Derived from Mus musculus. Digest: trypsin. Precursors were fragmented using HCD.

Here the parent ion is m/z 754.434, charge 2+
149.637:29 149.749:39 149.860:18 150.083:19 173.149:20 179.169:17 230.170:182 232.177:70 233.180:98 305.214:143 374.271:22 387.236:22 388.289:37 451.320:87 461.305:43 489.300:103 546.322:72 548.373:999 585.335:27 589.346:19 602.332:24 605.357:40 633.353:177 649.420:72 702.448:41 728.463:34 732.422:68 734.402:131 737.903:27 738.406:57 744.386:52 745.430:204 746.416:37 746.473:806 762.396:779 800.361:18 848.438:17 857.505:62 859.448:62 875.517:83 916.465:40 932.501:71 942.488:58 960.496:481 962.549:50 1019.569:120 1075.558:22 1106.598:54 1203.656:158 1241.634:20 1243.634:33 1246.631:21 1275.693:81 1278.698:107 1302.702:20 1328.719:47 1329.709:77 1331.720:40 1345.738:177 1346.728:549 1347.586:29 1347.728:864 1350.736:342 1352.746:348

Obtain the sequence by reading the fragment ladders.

Neutral mass 1506.853 Da (precursor m/z 754.434, 2+).

The y ladder begins at 19.018 (water plus a proton) and is read from the C-terminus:
y1 451.320: +432.302 = K(+304.21)
y2 548.373: +97.053 = P
y3 649.420: +101.047 = T
y4 746.473: +97.053 = P
y5 875.517: +129.044 = E
y6 962.549: +87.032 = S
y7 1019.569: +57.020 = G
y8 1106.598: +87.029 = S
Remainder from the last y ion to MH+: 401.26 = P with the terminal +304.21

Start at 1.007 (a proton) and follow the b series from the N-terminus:
b2 489.300: +488.293 = maybe P + S, after taking off the terminal +304.21; order not shown
b3 546.322: +57.022 = G
b4 633.353: +87.031 = S
b5 762.396: +129.043 = E
b6 859.448: +97.052 = P
b7 960.496: +101.048 = T
From the final b ion to the full peptide (MH+, water subtracted): 529.35 = maybe K(+304.21) + P; order not shown

The assignment is [+304.2071]-PSGSEPTPK[+304.2071], and calculation gives its mass as 1506.854 Da.

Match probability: 99%
Assigned peaks: 305.214 cleaved tag, 374.271 a1, 451.320 y1, 461.305 a2, 489.300 b2, 546.322 b3, 548.373 y2, 605.357 a4, 633.353 b4, 649.420 y3, 728.463 y4-H2O, 734.402 a5, 744.386 b5-H2O, 745.430 p-H2O++, 746.473 y4, 762.396 b5, 857.505 y5-H2O, 859.448 b6, 875.517 y5, 932.501 a7, 942.488 b7-H2O, 960.496 b7, 962.549 y6, 1019.569 y7, 1106.598 y8